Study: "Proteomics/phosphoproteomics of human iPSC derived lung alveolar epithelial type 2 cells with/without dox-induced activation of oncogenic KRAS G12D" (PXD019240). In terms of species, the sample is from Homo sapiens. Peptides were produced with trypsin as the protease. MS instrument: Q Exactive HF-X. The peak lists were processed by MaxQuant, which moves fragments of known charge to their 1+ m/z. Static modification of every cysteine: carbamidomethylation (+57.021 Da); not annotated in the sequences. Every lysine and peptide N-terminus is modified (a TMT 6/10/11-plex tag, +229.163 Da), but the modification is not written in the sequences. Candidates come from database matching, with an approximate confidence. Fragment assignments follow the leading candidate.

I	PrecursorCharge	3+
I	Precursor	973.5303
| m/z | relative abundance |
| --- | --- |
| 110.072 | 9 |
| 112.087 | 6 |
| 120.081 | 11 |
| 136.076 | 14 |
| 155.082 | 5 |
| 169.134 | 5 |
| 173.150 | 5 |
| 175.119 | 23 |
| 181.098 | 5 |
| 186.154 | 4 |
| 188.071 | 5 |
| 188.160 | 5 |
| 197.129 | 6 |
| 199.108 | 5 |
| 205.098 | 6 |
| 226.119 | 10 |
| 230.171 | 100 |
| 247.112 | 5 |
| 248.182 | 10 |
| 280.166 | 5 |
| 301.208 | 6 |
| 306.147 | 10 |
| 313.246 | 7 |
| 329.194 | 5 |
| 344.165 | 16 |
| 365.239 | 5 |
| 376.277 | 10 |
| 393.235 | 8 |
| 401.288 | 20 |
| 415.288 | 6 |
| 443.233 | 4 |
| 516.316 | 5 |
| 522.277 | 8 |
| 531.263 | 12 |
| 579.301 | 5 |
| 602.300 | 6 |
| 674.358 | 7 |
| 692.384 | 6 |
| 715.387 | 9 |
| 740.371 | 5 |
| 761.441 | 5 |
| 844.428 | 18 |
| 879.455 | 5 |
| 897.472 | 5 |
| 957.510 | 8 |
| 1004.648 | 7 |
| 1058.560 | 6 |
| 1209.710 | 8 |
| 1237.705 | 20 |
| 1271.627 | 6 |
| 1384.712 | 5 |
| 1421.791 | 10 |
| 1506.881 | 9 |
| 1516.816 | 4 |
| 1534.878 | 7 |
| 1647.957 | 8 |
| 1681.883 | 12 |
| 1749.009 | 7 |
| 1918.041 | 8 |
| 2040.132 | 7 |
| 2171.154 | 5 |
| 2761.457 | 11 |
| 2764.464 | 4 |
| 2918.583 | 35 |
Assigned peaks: 112.09: Imm-R-NH3, 136.08: Imm-Y, 175.12: y1, 230.17: intact tag, 365.24: a1, 393.24: b1, 401.29: y3, 516.32: y4, 522.28: b2, 579.30: b3, 692.38: b4, 879.46: y7, 1209.71: a7, 1237.71: b7, 1271.63: y10, 1384.71: y11, 1421.79: b9, 1506.88: a10, 1534.88: b10, 1647.96: b11, 1681.88: y14, 1749.01: b12, 2040.13: b14, 2918.58: prec
Candidate sequences: {"YEGLMGKPSILTYQYAEDLIR": "99%"}
PTMs: only the fixed ones | Calculated mass: 2917.5665 Da | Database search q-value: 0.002 | Source protein: Haloacid dehalogenase-like hydrolase domain-containing 5 (HDHD5, Q9BXW7) | Residues: 273-293 | Taxon: Homo sapiens | Observed mass: 2917.569 Da | Residues whose order the peaks leave open: M5-K7, P8-S9, Y13-Q14, Y15-E17